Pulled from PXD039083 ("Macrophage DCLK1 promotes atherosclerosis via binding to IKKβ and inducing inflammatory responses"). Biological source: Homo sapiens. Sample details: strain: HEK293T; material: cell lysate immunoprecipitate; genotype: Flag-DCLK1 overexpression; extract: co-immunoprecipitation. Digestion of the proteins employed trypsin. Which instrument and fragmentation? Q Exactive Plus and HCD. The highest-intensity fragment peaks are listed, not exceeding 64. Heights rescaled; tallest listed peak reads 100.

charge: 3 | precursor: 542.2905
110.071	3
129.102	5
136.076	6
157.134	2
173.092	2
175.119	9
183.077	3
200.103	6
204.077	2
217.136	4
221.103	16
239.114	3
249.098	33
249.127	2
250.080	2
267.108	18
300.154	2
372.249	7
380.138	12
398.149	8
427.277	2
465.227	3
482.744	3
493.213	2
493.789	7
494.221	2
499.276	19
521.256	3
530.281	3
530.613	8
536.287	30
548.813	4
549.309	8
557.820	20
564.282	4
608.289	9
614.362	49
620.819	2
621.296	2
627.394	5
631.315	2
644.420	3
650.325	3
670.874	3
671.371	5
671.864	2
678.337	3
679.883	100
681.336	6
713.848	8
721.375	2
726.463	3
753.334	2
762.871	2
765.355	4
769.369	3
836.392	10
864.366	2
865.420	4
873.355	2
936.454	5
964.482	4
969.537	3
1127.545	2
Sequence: EHMIQNEVSILRR, firm
Mods: none
Elemental formula: C68H117N23O21S
Error: -1.1 ppm
Intensity explained: 69%
Bonds covered: 9 of 12
Organism: Homo sapiens
Ions assigned: y(11)^2+ 679.883; y(10)^2+ 614.362; b(2)-18 249.098; precursor-18^3+ 536.287; y(9)^2+ 557.820; y(12)^3+ 499.276; b(2) 267.108; b(3)-18 380.138; y(1) 175.119; b(3) 398.149; y(9)-17^2+ 549.309; y(6)^2+ 372.249; y(8)^2+ 493.789; y(5)-17 627.394; y(11)-17^2+ 671.371; y(9)-18^2+ 548.813; y(5) 644.420; y(11)-18^2+ 670.874; y(6)-17 726.463; a(2) 239.114; immonium H 110.071; b(6) 753.334; y(3)-17 427.277; b(7)-18 864.366